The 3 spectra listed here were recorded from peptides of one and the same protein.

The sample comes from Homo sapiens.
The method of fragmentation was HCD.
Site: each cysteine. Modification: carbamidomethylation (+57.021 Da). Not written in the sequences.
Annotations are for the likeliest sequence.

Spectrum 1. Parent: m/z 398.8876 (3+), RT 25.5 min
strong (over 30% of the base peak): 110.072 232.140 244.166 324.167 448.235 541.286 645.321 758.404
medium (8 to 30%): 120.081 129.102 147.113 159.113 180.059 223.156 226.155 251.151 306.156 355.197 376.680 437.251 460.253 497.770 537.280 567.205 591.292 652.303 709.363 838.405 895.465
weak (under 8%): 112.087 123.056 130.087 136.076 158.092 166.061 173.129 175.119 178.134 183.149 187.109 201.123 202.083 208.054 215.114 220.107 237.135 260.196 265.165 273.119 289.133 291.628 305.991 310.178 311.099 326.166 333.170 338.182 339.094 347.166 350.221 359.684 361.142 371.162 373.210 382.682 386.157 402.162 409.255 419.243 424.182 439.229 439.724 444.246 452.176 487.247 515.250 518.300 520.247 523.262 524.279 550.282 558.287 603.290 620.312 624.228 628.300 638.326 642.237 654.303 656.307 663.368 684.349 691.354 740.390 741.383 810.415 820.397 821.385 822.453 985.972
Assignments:
  244.166 y2
  448.235 y8 2+
  324.167 SVH internal
  645.321 y6
  541.286 y10 2+
  758.404 y7
  110.072 imm. H
  306.156 SVH-H2O internal
  129.102 y1-H2O
  226.155 y2-H2O
  251.151 HI internal
  895.465 y8
  437.251 b4
  147.113 y1
  223.156 HI-CO internal
  355.197 y3-H2O
  497.770 y9 2+
  237.135 VH internal
  558.287 y5
  201.123 b2
  130.087 y1-NH3
  439.229 y8-H2O 2+
  173.129 a2
  409.255 a4
  439.724 y8-NH3 2+
  444.246 y4
  402.162 SNAE internal
  273.119 SNA internal
  373.210 y3
  740.390 y7-H2O
  202.083 SN internal
  187.109 y3 2+
  741.383 y7-NH3
  628.300 y6-NH3
  822.453 b8
  419.243 b4-H2O
  338.182 HIS internal
  350.221 VHI internal
  310.178 b6-H2O 2+
Proposed sequence: ISVHISNAEPK
Probability: 0.99

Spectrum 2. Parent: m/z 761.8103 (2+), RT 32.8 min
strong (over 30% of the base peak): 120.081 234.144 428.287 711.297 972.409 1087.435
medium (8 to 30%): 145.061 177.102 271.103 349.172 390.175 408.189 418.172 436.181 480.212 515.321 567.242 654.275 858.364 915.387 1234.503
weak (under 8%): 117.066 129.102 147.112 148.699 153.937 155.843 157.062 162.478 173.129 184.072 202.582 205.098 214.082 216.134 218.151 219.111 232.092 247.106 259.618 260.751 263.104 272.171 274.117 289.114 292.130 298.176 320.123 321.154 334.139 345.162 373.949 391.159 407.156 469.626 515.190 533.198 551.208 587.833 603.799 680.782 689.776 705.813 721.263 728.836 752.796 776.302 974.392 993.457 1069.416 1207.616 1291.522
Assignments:
  972.409 y10
  1087.435 y11
  711.297 y7
  234.144 y2
  120.081 imm. F
  567.242 y5
  858.364 y8
  915.387 y9
  271.103 b4-H2O
  408.189 a5
  349.172 y3
  654.275 y6
  1234.503 y12
  145.061 b2
  418.172 b5-H2O
  480.212 y4
  436.181 b5
  177.102 GF-CO internal
  1291.522 y13
  752.796 p-H2O 2+
  232.092 b3
  407.156 SGFN(deam) internal
  1069.416 y11-H2O
  129.102 y1-H2O
  292.130 SGF internal
  289.114 b4
  274.117 SGF-H2O internal
  205.098 GF internal
  147.112 y1
  680.782 y14-H2O 2+
  320.123 GFN(deam) internal
  533.198 b6-H2O
  214.082 b3-H2O
  551.208 b6
  689.776 y14 2+
  263.104 FN(deam) internal
  216.134 y2-H2O
  117.066 a2
Proposed sequence: SGSGFN(deam)GGFGSSMDSK
Probability: 0.99

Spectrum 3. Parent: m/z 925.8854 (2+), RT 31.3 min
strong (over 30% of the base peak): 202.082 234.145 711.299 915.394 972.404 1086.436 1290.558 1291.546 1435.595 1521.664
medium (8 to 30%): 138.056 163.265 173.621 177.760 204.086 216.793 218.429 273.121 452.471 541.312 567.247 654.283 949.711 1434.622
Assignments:
  711.299 y7
  1086.436 y11
  972.404 y10
  202.082 b2
  234.145 y2
  1290.558 y13
  915.394 y9
  654.283 y6
  567.247 y5
  1434.622 y15
  273.121 b3
Proposed sequence: SNAGSGSGFNGGFGSSMDSK
Probability: 0.99

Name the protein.
TAR DNA-binding protein 43 (TARDBP, Q13148).

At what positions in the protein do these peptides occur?
ISVHISNAEPK (253-263), SNAGSGSGFNGGFGSSMDSK (389-408), SGSGFNGGFGSSMDSK (393-408).

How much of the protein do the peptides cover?
They cover 7% of the protein, 31 of its 414 residues.